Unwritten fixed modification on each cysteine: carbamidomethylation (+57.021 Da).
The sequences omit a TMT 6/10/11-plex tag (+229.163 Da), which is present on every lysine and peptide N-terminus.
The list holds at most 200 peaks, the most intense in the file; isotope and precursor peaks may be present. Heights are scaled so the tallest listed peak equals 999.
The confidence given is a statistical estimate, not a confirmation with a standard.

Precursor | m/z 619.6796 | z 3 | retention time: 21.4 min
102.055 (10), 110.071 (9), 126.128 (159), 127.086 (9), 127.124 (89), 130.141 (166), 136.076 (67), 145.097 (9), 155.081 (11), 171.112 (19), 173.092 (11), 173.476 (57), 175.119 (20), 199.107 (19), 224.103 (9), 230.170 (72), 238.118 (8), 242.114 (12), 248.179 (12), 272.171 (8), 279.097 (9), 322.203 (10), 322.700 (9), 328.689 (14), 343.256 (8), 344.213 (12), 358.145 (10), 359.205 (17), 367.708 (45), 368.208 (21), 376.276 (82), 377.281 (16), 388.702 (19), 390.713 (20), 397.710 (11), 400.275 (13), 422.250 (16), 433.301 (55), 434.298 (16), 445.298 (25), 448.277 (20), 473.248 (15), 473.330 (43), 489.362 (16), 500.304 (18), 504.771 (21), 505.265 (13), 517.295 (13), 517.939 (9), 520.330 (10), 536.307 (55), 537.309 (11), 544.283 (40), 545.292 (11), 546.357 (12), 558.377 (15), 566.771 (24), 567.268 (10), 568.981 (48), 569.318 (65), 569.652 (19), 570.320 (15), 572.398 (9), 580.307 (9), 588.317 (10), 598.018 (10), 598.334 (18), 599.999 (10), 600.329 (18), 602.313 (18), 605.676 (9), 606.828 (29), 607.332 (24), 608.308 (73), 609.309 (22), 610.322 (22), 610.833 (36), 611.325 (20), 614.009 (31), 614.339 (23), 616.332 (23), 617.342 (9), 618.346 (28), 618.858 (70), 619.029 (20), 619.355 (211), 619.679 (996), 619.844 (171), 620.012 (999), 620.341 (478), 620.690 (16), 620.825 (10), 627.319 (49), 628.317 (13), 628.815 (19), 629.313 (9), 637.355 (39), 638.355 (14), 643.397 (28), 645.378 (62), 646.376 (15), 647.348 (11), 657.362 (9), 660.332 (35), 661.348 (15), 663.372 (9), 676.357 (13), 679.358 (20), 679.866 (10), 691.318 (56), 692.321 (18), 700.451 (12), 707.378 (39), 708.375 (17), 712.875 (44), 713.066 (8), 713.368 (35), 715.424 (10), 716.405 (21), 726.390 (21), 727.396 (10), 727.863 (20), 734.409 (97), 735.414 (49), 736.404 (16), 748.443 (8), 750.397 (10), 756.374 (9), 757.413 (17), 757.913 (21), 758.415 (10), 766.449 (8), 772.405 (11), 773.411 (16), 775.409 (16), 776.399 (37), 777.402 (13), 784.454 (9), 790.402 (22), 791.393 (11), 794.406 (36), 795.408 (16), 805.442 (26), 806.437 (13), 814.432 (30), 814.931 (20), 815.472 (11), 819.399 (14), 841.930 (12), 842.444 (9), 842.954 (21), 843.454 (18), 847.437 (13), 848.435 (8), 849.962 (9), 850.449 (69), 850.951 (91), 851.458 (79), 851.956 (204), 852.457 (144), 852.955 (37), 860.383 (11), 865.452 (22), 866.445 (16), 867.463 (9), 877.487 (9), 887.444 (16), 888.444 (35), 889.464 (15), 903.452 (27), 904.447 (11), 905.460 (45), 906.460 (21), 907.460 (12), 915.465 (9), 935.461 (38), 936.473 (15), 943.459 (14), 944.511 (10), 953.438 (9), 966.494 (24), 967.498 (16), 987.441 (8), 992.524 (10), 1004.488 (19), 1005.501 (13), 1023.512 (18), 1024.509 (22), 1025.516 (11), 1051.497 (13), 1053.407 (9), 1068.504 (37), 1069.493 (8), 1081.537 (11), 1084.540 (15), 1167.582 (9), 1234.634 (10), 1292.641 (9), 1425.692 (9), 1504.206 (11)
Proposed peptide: NGVCPWLRPDGK
Confidence in the match: strong, 90%
Modifications: only the fixed ones | Calculated monoisotopic mass: 1856.0133 Da | Mass error: +2.0 ppm | Intensity explained: 46% | Bonds covered: 7 of 11 | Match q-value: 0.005 | Precursor neutral mass: 1856.017 Da
Peak assignments:
ion	m/z
y1	376.276
y2	433.301
y4	645.378
y9²⁺	679.358
y11²⁺	757.413
b1	344.213
b3	500.304
b4	660.332
b6	943.459
b8²⁺	606.828
b10²⁺	712.875
y5-NH3	784.454
a6	915.465
precursor-NH3³⁺	614.009
precursor³⁺	619.679
intact tag	230.170
reporter ion	126.128
reporter ion	127.124
reporter ion	130.141
y1 iso1	377.281
b8²⁺ iso1	607.332
precursor-NH3³⁺ iso1	614.339
precursor³⁺ iso1	620.012
precursor³⁺ iso2	620.341
y4 iso1	646.376
y9²⁺ iso1	679.866
y11²⁺ iso1	757.913
y11²⁺ iso2	758.415

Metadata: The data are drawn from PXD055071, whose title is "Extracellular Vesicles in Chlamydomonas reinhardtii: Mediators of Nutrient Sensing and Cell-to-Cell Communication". Sampled organism(s): Chlamydomonas reinhardtii. Cells grown in TAP or nitrogen-free TAP under continuous light at 25 °C; extracellular vesicles isolated from culture medium and proteins analysed by LC-MS/MS on an Orbitrap Fusion. The protein sample was treated with trypsin for digestion. The instrument in this experiment was Orbitrap Fusion; ions were fragmented by HCD.